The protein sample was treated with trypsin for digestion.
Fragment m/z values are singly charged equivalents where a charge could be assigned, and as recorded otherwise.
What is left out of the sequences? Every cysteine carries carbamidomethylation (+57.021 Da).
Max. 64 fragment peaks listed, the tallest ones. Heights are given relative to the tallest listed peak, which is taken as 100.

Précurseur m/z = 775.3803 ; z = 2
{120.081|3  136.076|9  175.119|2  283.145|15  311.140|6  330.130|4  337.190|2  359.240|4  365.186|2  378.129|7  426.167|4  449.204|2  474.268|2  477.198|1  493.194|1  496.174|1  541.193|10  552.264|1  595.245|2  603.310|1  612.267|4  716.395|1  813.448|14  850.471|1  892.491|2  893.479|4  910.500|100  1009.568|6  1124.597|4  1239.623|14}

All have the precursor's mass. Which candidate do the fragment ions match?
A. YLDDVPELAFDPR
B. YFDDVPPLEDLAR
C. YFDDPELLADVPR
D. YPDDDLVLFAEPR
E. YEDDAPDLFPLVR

B, that is, YFDDVPPLEDLAR. How many b and y ions does each candidate match? 1 for A, 13 for B, 7 for C, 1 for D and 1 for E.

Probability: 0.99
Annotation: 175.12 y1, 359.24 y3, 474.27 y4, 603.31 y5, 716.40 y6, 813.45 y7, 910.50 y8, 1009.57 y9, 1124.60 y10, 1239.62 y11, 311.14 b2, 426.17 b3, 541.19 b4, 892.49 y8-18, 893.48 y8-17, 283.15 a2, 330.13 int DDV, 378.13 int FDD, 477.20 int FDDV, 552.26 int PPLED, 120.08 imm(F), 136.08 imm(Y)